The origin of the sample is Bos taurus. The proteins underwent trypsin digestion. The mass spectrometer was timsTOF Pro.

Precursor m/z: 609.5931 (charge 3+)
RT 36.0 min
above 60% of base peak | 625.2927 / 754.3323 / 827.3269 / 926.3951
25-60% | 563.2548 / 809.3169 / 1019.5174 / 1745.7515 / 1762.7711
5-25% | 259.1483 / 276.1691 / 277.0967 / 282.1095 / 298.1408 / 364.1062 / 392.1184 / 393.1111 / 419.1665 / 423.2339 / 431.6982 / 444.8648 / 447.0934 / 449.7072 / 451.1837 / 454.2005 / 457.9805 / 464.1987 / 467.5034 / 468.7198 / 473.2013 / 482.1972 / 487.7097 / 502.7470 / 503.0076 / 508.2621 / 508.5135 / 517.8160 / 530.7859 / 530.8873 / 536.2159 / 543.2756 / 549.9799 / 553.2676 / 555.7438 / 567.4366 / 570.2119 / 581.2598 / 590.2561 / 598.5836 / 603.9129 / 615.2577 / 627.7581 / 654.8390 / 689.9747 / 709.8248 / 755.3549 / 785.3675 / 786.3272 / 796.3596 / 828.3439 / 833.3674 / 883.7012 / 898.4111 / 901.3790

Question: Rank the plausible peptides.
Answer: {"EQSHVMDVM(ox)EDSFTR": "firm"}

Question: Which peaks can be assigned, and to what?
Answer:
y2	276.1691
y3	423.2339
y7++	451.1837
a4	454.2005
b4	482.1972
a5	553.2676
b5-H2O	563.2548
b5	581.2598
parent-NH3+++	603.9129
y5	625.2927
y6	754.3323
b7-H2O	809.3169
b7	827.3269
y7	901.3790
b8	926.3951